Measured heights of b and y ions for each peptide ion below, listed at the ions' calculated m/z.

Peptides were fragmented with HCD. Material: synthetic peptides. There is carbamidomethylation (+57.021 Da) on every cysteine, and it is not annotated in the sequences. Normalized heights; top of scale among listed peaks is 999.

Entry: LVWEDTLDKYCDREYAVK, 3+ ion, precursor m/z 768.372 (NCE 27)
147.113 79 y1
213.160 227 b2
246.181 23 y2
317.218 23 y3
383.216 11 y6(2+)
399.239 34 b3
480.282 11 y4
528.282 23 b4
643.309 11 b5
666.324 102 y10(2+)
723.838 34 y11(2+)
765.425 34 y6
780.380 45 y12(2+)
830.904 125 y13(2+)
888.417 307 y14(2+)
952.938 363 y15(2+)
1029.467 34 b16(2+)
1040.483 11 y8
1045.978 999 y16(2+)
1079.001 34 b17(2+)
1095.512 68 y17(2+)
1203.546 23 y9
1331.641 23 y10

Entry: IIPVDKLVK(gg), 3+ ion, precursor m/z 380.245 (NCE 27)
227.175 559 b2
261.156 819 y1
360.224 320 y2
456.779 999 y7(2+)
473.308 110 y3
601.403 90 y4
716.430 739 y5
815.499 500 y6

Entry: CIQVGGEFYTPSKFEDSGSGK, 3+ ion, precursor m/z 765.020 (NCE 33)
147.113 140 y1
204.134 180 y2
274.122 460 b2
291.166 60 y3
348.188 110 y4
402.181 480 b3
435.220 270 y5
550.247 170 y6
569.772 170 y11(2+)
620.296 100 y12(2+)
679.289 140 y7
775.362 150 y14(2+)
826.358 220 y8
868.394 50 y16(2+)
896.905 310 y17(2+)
946.439 180 y18(2+)
954.453 120 y9
1001.946 150 b18(2+)
1010.468 90 y19(2+)
1041.485 150 y10
1138.537 999 y11
1239.585 370 y12
1402.649 170 y13
1549.717 60 y14

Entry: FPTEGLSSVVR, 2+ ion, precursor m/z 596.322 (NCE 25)
175.119 50 y1
245.128 170 b2
274.187 20 y2
346.176 70 b3
460.288 50 y4
474.261 60 y9(2+)
475.219 90 b4
522.788 999 y10(2+)
532.240 20 b5
547.320 170 y5
645.324 30 b6
660.404 60 y6
717.425 310 y7
846.468 180 y8
947.516 380 y9
1044.568 50 y10

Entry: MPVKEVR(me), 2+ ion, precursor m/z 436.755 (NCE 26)
189.135 30 y1
229.101 60 b2
273.174 20 y4(2+)
288.203 110 y2
322.708 70 y5(2+)
328.169 100 b3
371.235 999 y6(2+)
417.246 90 y3
456.264 10 b4
545.341 270 y4
585.307 30 b5
644.409 250 y5
741.462 350 y6

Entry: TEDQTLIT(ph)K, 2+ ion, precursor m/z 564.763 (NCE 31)
147.113 130 y1
231.098 999 b2
328.127 190 y2
346.124 190 b3
441.211 110 y3
474.183 80 b4
554.295 130 y4
575.231 70 b5
655.343 260 y5
688.315 50 b6
898.428 599 y7

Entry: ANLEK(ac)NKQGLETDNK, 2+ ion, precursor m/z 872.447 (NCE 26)
186.087 310 b2
261.156 999 y2
299.171 120 b3
376.183 120 y3
477.230 490 y4
598.320 140 b5
606.273 270 y5
658.844 160 y11(2+)
723.365 320 y12(2+)
776.378 529 y7
779.907 500 y13(2+)
836.929 150 y14(2+)
840.457 110 b7
904.437 320 y8
968.516 320 b8
1032.532 110 y9
1138.621 170 b10
1146.575 470 y10
1267.664 300 b11
1316.680 180 y11
1483.739 729 b13

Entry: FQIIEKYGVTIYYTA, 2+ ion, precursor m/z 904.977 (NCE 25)
191.103 384 y2
276.134 999 b2
354.166 384 y3
389.218 615 b3
502.302 154 b4
517.229 154 y4
590.324 384 b10(2+)
631.345 230 b5
646.866 154 b11(2+)
728.398 384 b12(2+)
759.440 154 b6
809.929 230 b13(2+)
860.453 307 b14(2+)
887.451 230 y8
922.503 154 b7
979.525 77 b8
1078.593 230 b9
1178.609 154 y10
1179.641 230 b10
1292.725 538 b11
1307.652 154 y11
1420.736 230 y12
1455.788 307 b12
1533.820 154 y13

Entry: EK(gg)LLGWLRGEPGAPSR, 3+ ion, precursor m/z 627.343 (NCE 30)
175.119 30 y1
292.661 100 y6(2+)
359.204 30 y3
372.188 80 b2
463.744 80 y9(2+)
485.272 50 b3
487.262 30 y5
520.286 140 y10(2+)
584.315 290 y6
598.356 10 b4
613.325 130 y11(2+)
641.836 999 y12(2+)
648.857 20 b10(2+)
698.378 779 y13(2+)
754.920 999 y14(2+)
770.379 40 y8
875.989 30 y15(2+)

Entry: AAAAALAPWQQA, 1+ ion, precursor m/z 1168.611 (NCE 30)
214.119 60 b3
218.114 50 y2
285.156 180 b4
346.172 210 y3
356.193 330 b5
469.277 400 b6
532.251 60 y4
629.304 999 y5
637.367 20 b8
700.341 200 y6

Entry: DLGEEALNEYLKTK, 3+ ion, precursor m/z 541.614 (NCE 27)
147.113 10 y1
229.118 120 b2
248.160 30 y2
286.140 20 b3
376.255 20 y3
448.248 20 y7(2+)
489.340 20 y4
504.790 20 y8(2+)
540.308 60 y9(2+)
604.830 110 y10(2+)
652.403 20 y5
669.351 60 y11(2+)
697.862 999 y12(2+)
781.445 20 y6
895.488 70 y7
1008.572 40 y8
1079.609 20 y9

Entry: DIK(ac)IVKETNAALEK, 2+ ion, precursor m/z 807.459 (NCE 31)
147.113 170 y1
229.118 80 b2
276.155 210 y2
389.239 150 y3
399.224 999 b3
460.277 90 y4
502.275 10 y9(2+)
512.308 290 b4
531.314 40 y5
542.306 50 b9(2+)
551.809 10 y10(2+)
577.824 120 b10(2+)
608.351 20 y11(2+)
611.376 100 b5
613.343 20 b11(2+)
645.357 50 y6
693.404 430 y12(2+)
746.404 120 y7
749.946 110 y13(2+)
868.514 40 b7
875.447 230 y8
969.562 40 b8
1003.542 420 y9
1083.604 20 b9
1102.610 589 y10
1154.642 40 b10
1215.694 300 y11
1225.679 80 b11
1338.763 50 b12
1385.800 70 y12
1467.805 20 b13